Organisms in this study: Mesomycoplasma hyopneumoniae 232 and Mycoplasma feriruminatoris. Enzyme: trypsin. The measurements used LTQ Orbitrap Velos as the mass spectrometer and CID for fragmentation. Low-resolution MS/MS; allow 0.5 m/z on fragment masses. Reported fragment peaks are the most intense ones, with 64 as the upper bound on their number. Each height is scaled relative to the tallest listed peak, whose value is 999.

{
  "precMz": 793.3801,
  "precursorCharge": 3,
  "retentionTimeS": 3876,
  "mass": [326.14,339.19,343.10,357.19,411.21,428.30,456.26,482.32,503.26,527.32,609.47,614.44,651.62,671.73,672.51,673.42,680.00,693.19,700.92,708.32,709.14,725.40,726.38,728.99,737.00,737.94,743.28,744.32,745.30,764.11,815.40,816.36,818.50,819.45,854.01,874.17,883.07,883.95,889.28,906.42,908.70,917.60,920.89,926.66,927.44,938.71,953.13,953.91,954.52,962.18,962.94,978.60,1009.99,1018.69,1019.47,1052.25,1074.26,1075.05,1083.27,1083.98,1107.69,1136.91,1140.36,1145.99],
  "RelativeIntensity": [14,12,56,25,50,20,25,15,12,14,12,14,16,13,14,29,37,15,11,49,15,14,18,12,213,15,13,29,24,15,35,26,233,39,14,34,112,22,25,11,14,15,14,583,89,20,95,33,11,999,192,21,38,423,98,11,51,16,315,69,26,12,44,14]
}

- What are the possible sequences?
  - VNEIASEYGGGGHEYAAGINLEK: 0.99

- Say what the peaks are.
  y6 (673.42), y7 (744.32), y8 (815.40), y9 (978.60), y13++ (680.00), y14++ (708.32), y15++ (737.00), y16++ (818.50), y17++ (883.07), y18++ (926.66), y19++ (962.18), y20++ (1018.69), y21++ (1083.27), b3 (343.10), b4 (456.26), y19-H2O++ (953.13), b8-NH3 (889.28)

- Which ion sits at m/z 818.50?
  m/z 818.50 corresponds to y16++, i.e. the last 16 residues (YGGGGHEYAAGINLEK), charge 2+.

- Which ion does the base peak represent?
  The peak at m/z 962.18 is y19++: the last 19 residues (ASEYGGGGHEYAAGINLEK), charge 2+.